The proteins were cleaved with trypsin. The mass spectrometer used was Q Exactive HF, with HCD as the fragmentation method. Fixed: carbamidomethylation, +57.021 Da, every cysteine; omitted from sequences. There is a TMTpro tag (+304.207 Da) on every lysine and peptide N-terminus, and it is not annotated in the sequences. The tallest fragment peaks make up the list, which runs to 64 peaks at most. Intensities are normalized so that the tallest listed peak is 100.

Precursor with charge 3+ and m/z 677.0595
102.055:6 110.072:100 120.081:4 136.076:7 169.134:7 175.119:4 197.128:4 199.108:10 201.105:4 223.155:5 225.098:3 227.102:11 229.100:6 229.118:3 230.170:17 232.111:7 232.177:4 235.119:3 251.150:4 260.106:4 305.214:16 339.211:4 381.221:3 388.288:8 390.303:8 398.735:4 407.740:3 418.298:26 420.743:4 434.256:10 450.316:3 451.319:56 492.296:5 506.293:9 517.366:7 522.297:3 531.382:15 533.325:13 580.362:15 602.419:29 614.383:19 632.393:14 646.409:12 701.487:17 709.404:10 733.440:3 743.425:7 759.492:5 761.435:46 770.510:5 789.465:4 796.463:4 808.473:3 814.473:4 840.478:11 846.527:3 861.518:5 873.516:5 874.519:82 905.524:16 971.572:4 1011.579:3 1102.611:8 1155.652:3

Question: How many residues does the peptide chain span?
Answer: Residues: 12.

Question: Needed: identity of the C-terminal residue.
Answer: That is lysine (K).

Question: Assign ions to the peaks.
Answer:
451.319: y1
580.362: y2
339.211: y3^2
814.473: y4
407.740: y4^2
1155.652: y7
434.256: b1
533.325: b2
632.393: b3
761.435: b4
874.519: b5
971.572: b6
1102.611: b7
796.463: y4-H2O
398.735: y4-H2O^2
614.383: b3-H2O
743.425: b4-H2O
733.440: a4
846.527: a5
199.108: int PE-CO
201.105: int PM-CO
223.155: int LH-CO
227.102: int PE
229.100: int PM
229.118: int VE
235.119: int HP
251.150: int LH
102.055: immonium E
110.072: immonium H
305.214: intact tag

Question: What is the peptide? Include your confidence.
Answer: {"EVVELPMLHPEK": 0.99}

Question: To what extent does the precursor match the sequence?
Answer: Taking 677.0598 as the calculated m/z, the error equals -0.4 ppm.